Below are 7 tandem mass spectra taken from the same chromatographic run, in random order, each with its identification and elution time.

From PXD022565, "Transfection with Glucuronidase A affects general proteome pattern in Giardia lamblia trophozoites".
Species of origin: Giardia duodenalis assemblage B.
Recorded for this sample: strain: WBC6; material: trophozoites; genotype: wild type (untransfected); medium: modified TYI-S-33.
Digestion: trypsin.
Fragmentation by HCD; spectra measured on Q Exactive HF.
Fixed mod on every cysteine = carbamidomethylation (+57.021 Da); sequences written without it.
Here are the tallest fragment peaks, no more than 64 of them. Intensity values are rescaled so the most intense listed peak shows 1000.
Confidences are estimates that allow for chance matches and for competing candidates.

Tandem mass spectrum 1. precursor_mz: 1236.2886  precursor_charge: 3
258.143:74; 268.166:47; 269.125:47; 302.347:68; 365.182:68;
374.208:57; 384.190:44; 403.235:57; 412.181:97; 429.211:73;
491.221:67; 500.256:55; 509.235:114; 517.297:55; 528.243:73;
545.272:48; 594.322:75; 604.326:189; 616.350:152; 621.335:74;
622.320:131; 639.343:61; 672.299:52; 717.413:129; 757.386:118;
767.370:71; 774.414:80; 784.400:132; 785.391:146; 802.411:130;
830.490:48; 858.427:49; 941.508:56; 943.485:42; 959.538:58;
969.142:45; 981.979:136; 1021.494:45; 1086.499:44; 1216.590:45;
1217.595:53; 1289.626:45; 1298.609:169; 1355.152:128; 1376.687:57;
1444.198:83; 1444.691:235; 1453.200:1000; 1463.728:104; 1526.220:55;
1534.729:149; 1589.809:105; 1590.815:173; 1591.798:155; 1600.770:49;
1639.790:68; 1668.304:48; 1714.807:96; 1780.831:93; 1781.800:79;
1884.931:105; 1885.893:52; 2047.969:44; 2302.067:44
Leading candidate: SGINGPLYPVLGNTEFYGINHSSSNEEILSQIEK
Certainty: 90%
Peak annotations:
mz,ion
1453.200,y26++
1444.691,y26-NH3++
604.326,y5+
1298.609,y23++
1534.729,y27++
785.391,b8-NH3+
784.400,b8-H2O+
622.320,b7-NH3+
802.411,b8+
717.413,y6+
1355.152,y24++
509.235,b6-NH3+
1884.931,y17+
1463.728,y13+
412.181,b5-NH3+
1714.807,y15+
1780.831,b33++
1444.198,y26-H2O++
774.414,a8+
258.143,b3+
621.335,b7-H2O+
429.211,b5+
1639.790,y29++
639.343,b7+
959.538,y8+
1376.687,y12+
374.208,PLY internal
1526.220,y27-NH3++
517.297,y4+
1600.770,y14+
830.490,y7+
1668.304,y30++
268.166,GPL internal
269.125,NGP internal
1289.626,y23-H2O++
2047.969,y18+
Retention time: 54.5 min

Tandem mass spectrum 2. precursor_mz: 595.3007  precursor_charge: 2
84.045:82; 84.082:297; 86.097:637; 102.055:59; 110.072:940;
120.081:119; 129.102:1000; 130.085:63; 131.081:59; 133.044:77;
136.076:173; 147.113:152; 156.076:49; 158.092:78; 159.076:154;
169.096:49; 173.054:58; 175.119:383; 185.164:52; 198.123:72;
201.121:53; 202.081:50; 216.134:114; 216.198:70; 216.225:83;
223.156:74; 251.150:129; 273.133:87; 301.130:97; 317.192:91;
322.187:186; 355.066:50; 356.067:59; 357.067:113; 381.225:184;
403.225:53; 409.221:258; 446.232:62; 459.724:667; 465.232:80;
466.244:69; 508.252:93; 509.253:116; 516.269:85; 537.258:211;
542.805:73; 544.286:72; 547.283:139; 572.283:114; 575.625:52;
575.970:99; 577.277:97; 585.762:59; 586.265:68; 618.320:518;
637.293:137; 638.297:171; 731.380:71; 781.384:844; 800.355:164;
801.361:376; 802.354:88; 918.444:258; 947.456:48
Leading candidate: SALHYATEAAR
Certainty: 99%
Peak annotations:
mz,ion
110.072,H immonium
781.384,y7+
459.724,y8++
86.097,L/I immonium
618.320,y6+
175.119,y1+
409.221,b4+
918.444,y8+
322.187,ALH internal
381.225,a4+
136.076,Y immonium
159.076,b2+
547.283,y5+
251.150,LH internal
572.283,b5+
301.130,HY internal
317.192,y3+
273.133,HY-CO internal
516.269,y9++
84.045,E-H2O immonium
158.092,y1-NH3+
223.156,LH-CO internal
544.286,a5+
446.232,y4+
131.081,a2+
102.055,E immonium
Retention time: 18.4 min

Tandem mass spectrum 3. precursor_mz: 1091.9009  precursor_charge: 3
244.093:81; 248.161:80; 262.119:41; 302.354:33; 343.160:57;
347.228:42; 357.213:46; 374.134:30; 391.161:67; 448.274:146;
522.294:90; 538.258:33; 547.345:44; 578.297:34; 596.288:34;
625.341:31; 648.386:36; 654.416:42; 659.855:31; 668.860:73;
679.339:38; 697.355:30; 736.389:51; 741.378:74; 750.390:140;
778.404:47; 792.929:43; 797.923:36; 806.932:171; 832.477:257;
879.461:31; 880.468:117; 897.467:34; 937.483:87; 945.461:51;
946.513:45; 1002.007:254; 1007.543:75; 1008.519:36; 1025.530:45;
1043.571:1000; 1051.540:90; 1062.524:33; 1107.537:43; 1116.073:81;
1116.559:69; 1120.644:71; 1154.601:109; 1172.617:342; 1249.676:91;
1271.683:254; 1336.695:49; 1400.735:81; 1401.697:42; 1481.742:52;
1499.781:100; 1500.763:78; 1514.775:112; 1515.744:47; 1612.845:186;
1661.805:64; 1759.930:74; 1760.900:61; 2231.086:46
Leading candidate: LKDILASHEIESYLFNEVEPNPSTVTVTK
Certainty: 99%
Peak annotations:
mz,ion
1043.571,y10+
1172.617,y11+
832.477,y8+
1271.683,y12+
1002.007,b17++
1612.845,b14+
806.932,b14++
448.274,y4+
750.390,b13++
880.468,b15++
1514.775,y14+
1154.601,y11-H2O+
1499.781,b13+
1249.676,b11+
1051.540,b18++
522.294,y10++
937.483,b16++
244.093,NE internal
1116.073,b19++
1400.735,y13+
248.161,y2+
1007.543,b9+
1759.930,b15+
741.378,b13-H2O++
668.860,b12++
1120.644,b10+
391.161,FNE internal
1661.805,y15+
343.160,NEV internal
1481.742,b13-H2O+
1336.695,b12+
2231.086,b19+
357.213,b3+
946.513,y9+
547.345,y5+
1107.537,b19-NH3++
654.416,b6+
347.228,y3+
262.119,FN internal
797.923,b14-H2O++
648.386,y6+
578.297,y11-NH3++
879.461,y16-NH3++
625.341,b11++
659.855,b12-H2O++
Retention time: 51.5 min

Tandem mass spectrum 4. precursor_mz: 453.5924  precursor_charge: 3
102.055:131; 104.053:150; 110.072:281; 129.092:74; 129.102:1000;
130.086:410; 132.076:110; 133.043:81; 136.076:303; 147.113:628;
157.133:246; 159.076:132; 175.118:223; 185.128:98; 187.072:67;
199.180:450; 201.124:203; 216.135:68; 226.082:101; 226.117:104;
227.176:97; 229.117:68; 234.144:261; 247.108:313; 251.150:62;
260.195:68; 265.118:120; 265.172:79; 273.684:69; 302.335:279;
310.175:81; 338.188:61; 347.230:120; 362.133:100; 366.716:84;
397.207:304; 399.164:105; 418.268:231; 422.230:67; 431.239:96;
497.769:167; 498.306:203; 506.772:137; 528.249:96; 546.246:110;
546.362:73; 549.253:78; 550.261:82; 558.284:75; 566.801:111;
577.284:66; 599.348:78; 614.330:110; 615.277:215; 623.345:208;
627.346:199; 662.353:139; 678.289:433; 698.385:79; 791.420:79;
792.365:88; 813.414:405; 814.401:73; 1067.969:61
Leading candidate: LIRDEADKALSK
Certainty: 99%
Peak annotations:
mz,ion
129.102,y1-H2O+
147.113,y1+
199.180,a2+
130.086,y1-NH3+
813.414,b7+
234.144,y2+
157.133,AL-CO internal
418.268,y4+
623.345,y11++
498.306,b4+
201.124,y4-NH3++
627.346,b5+
497.769,b9-H2O++
506.772,b9++
159.076,AD-CO internal
102.055,E immonium
347.230,y3+
566.801,y10++
614.330,y11-H2O++
185.128,AL internal
227.176,b2+
431.239,y8++
366.716,y7++
698.385,b6+
265.172,y5-NH3++
599.348,a5+
558.284,y10-NH3++
546.362,y5+
273.684,y5++
216.135,y2-H2O+
187.072,AD internal
422.230,y8-H2O++
Retention time: 19.2 min

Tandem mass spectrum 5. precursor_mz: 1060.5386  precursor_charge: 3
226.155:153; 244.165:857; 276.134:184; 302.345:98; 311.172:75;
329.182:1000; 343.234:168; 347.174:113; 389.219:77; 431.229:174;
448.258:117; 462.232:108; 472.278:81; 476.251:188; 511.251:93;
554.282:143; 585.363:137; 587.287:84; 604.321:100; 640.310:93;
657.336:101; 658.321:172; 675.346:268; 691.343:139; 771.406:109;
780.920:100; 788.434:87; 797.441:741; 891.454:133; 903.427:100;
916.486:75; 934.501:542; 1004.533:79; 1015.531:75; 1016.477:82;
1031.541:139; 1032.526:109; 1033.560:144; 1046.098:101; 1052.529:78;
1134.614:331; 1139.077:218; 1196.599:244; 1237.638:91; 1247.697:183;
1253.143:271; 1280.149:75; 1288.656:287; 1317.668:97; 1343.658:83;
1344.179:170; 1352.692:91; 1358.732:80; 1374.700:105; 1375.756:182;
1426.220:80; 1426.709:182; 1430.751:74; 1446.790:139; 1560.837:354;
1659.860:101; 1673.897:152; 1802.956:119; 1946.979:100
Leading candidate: TNLFQALDSQMQEINAQLTVHPDIEVPK
Certainty: 99%
Peak annotations:
mz,ion
329.182,b3+
244.165,y2+
797.441,y7+
934.501,y8+
1560.837,y14+
1134.614,y10+
1288.656,y23++
1253.143,y22++
675.346,b6+
1196.599,y21++
1139.077,y20++
476.251,b4+
276.134,FQ internal
1247.697,y11+
1375.756,y12+
658.321,b6-NH3+
1344.179,y24-NH3++
343.234,y3+
226.155,y2-H2O+
1673.897,y15+
1033.560,y9+
554.282,PDIEV internal
1446.790,y13+
1031.541,y18++
585.363,y5+
1802.956,y16+
448.258,a4+
347.174,FQA internal
771.406,b7-NH3+
657.336,b6-H2O+
780.920,y14++
1352.692,y24++
788.434,b7+
587.287,b5-NH3+
1343.658,y24-H2O++
472.278,y4+
1358.732,y12-NH3+
1426.220,y25++
389.219,LFQ internal
311.172,b3-H2O+
916.486,y8-H2O+
1280.149,y23-NH3++
Retention time: 64.8 min

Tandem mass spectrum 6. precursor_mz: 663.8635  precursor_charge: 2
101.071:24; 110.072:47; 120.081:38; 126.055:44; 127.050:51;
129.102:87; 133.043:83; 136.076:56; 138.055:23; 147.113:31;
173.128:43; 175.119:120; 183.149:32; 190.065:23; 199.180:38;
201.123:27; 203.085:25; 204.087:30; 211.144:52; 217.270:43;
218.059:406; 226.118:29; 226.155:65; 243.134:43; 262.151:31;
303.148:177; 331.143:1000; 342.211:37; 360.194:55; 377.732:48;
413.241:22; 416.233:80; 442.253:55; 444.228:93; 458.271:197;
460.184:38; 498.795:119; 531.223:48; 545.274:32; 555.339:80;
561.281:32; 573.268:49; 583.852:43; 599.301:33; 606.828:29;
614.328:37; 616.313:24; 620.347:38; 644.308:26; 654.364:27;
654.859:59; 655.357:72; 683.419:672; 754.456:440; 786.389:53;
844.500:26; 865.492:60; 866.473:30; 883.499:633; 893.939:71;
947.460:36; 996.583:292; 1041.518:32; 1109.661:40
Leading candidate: CGLIEAPKPVSR
Certainty: 99%
Peak annotations:
mz,ion
331.143,b3+
683.419,y6+
883.499,y8+
754.456,y7+
218.059,b2+
996.583,y9+
458.271,y4+
303.148,a3+
175.119,y1+
498.795,y9++
444.228,b4+
133.043,a1+
416.233,a4+
555.339,y10++
655.357,prec-H2O++ isotope
226.155,PK internal
865.492,y8-H2O+
654.859,prec-H2O++
442.253,y8++
573.268,b5+
377.732,y7++
243.134,IE internal
583.852,y11++
1109.661,y10+
342.211,y6++
545.274,a5+
262.151,y2+
866.473,y8-NH3+
644.308,b6+
616.313,a6+
190.065,a2+
413.241,GLIE internal
Retention time: 25.3 min

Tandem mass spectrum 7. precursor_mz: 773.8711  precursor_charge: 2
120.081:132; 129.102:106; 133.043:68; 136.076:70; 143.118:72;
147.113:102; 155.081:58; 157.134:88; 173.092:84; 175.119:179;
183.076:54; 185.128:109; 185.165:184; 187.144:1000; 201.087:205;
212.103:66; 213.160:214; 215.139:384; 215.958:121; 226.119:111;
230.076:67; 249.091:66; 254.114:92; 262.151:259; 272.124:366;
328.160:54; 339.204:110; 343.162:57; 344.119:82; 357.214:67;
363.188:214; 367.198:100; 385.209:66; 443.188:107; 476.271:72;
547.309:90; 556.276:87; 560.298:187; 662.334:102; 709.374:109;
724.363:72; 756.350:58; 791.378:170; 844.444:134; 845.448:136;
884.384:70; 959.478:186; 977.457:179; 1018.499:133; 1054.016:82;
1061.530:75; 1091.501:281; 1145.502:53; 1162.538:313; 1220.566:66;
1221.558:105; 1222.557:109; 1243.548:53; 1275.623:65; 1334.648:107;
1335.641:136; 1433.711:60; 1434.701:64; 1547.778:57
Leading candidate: EAALANWEDAISEK
Certainty: 99%
Peak annotations:
mz,ion
272.124,b3+
1162.538,y10+
1091.501,y9+
363.188,y3+
201.087,b2+
977.457,y8+
791.378,y7+
129.102,y1-H2O+
662.334,y6+
147.113,y1+
367.198,b4-H2O+
254.114,b3-H2O+
547.309,y5+
173.092,a2+
476.271,y4+
357.214,a4+
385.209,b4+
1275.623,y11+
183.076,b2-H2O+
1145.502,y10-NH3+
Retention time: 41.8 min